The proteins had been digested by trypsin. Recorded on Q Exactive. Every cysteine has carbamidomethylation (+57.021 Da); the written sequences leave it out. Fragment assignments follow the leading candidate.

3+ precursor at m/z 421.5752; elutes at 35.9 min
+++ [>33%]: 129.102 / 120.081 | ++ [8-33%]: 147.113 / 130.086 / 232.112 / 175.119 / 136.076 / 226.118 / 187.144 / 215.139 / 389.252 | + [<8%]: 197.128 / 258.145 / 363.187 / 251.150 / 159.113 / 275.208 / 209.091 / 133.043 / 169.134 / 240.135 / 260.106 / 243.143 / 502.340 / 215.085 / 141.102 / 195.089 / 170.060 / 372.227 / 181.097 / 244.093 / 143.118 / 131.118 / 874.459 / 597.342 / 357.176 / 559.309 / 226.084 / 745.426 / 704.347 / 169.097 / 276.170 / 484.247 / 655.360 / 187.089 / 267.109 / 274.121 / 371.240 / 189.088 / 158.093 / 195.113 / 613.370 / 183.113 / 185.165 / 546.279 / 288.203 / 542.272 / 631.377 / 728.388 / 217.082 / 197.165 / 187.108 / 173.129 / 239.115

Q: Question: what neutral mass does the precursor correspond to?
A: The m/z less the proton mass (1.00728), all multiplied by 3, is 1261.704 Da.

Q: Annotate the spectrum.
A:
* 147.113 = y1
* 275.208 = y2
* 502.340 = y4
* 631.377 = y5
* 745.426 = y6
* 276.170 = b2
* 389.252 = b3
* 874.459 = b7
* 129.102 = y1-H2O
* 130.086 = y1-NH3
* 613.370 = y5-H2O
* 728.388 = y6-NH3
* 371.240 = b3-H2O
* 372.227 = b3-NH3
* 357.176 = internal LEN
* 120.081 = imm. F

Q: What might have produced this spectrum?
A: FKLENELNKK
Certainty: 0.99
Also possible: nothing close

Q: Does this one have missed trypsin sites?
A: missed=2; after K2 and K9.

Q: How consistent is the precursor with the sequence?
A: Using the theoretical m/z of 421.5750, one obtains an error of +0.6 ppm.

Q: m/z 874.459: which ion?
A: Ion b7 is the peak at m/z 874.459: the first 7 residues (FKLENEL), charge 1+.